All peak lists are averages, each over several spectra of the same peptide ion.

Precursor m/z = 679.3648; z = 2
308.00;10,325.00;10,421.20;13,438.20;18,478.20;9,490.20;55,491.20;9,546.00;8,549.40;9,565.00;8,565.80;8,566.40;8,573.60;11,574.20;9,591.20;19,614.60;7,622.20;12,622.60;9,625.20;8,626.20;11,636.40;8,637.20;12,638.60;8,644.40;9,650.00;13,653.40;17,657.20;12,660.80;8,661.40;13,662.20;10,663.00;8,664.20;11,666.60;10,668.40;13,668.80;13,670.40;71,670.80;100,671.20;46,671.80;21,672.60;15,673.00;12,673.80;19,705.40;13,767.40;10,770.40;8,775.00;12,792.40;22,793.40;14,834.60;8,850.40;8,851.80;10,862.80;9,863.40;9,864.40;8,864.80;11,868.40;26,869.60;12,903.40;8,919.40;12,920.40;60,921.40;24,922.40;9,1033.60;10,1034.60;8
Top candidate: NPLLGASNTPFAR
Certainty: near certain
Close rivals: none close
Modified residues: none | Theoretical neutral mass: 1356.7150 Da | Explained intensity: 49% | Cleavages seen: 7 of 12
Peak assignments:
325.00  b(3)
421.20  b(4)-NH3
438.20  b(4)
478.20  b(5)-NH3
490.20  y(4)
491.20  y(4) iso1
565.00  y(11)-H2O(2+)
566.40  b(6)
591.20  y(5)
636.40  b(7)-NH3
653.40  b(7)
670.80  prec-H2O(2+)
705.40  y(6)
767.40  b(8)
792.40  y(7)
793.40  y(7) iso1
850.40  b(9)-H2O
863.40  y(8)
868.40  b(9)
869.60  b(9) iso1
903.40  y(9)-NH3
920.40  y(9)
921.40  y(9) iso1
1033.60  y(10)
1034.60  y(10) iso1

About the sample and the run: Sample source (organism): Danio rerio. Ion dissociation was performed by CID. MS2 resolution: low (0.5 m/z tolerance).